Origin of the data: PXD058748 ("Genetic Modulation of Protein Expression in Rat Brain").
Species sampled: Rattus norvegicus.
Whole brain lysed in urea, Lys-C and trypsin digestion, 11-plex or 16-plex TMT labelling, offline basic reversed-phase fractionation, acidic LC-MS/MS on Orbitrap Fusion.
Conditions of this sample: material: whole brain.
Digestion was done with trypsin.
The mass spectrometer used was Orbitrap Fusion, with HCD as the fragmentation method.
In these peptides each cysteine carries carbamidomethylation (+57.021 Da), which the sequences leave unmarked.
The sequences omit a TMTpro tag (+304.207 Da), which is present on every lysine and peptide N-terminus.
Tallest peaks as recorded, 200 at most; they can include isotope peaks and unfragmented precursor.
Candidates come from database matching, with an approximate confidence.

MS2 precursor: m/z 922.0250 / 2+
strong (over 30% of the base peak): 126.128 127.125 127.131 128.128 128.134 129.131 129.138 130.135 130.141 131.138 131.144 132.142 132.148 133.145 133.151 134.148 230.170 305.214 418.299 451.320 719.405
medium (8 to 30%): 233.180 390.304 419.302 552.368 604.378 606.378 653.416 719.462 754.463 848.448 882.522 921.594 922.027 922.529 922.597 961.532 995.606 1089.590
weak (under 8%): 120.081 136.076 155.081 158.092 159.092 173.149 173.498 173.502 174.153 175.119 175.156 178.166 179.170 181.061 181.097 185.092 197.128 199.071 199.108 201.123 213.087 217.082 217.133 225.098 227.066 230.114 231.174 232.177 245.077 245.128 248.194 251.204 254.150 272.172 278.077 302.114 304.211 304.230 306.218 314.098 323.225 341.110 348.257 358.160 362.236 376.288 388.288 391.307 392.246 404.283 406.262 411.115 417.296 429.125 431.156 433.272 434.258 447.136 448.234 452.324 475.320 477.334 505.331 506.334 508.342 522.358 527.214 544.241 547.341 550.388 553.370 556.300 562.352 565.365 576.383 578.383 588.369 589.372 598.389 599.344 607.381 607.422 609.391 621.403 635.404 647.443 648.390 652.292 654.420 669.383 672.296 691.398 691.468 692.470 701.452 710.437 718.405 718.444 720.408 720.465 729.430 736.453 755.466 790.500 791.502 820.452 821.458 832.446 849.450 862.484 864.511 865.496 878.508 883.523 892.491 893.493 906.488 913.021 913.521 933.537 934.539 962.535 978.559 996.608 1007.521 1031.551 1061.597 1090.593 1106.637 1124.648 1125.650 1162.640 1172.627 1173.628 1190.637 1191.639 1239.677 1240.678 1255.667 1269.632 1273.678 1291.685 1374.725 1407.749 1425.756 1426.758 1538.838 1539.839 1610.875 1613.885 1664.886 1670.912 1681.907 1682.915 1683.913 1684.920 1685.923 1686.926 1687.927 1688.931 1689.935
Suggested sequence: LWDELQTTTK [almost certain, 99%]
Modifications: only the fixed ones | Elemental formula: C71[13C]14H137N15[15N]4O25 | Mass error: -1.6 ppm | Explained intensity: 83% | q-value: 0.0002 | Stretches of unproven order: none
Assignments:
451.320: y(1)
552.368: y(2)
653.416: y(3)
754.463: y(4)
882.522: y(5)
995.606: y(6)
1124.648: y(7)
1239.677: y(8)
1425.756: y(9)
418.299: b(1)
604.378: b(2)
719.405: b(3)
848.448: b(4)
961.532: b(5)
1089.590: b(6)
1190.637: b(7)
1291.685: b(8)
635.404: y(3)-H2O
736.453: y(4)-H2O
864.511: y(5)-H2O
865.496: y(5)-NH3
1106.637: y(7)-H2O
1407.749: y(9)-H2O
1172.627: b(7)-H2O
1273.678: b(8)-H2O
1374.725: b(9)-H2O
390.304: a(1)
576.383: a(2)
820.452: a(4)
933.537: a(5)
1061.597: a(6)
1162.640: a(7)
913.021: p-H2O 2+
922.027: p 2+
217.082: int DE-CO
227.066: int DE-H2O
230.114: int QT
245.077: int DE
302.114: int WD
358.160: int DEL
431.156: int WDE
544.241: int WDEL
159.092: W immonium
305.214: intact tag
126.128: reporter
127.125: reporter
127.131: reporter
128.128: reporter
128.134: reporter
129.131: reporter
129.138: reporter
130.135: reporter
130.141: reporter
131.138: reporter
131.144: reporter
132.142: reporter
132.148: reporter
133.145: reporter
133.151: reporter
134.148: reporter
306.218: intact tag isotope
391.307: a(1) isotope
419.302: b(1) isotope
452.324: y(1) isotope
553.370: y(2) isotope
654.420: y(3) isotope
720.408: b(3) isotope
755.466: y(4) isotope
821.458: a(4) isotope
849.450: b(4) isotope
883.523: y(5) isotope
913.521: p-H2O 2+ isotope
922.529: p 2+ isotope
934.539: a(5) isotope
962.535: b(5) isotope
996.608: y(6) isotope
1090.593: b(6) isotope
1125.650: y(7) isotope
1173.628: b(7)-H2O isotope
1191.639: b(7) isotope
1240.678: y(8) isotope
1426.758: y(9) isotope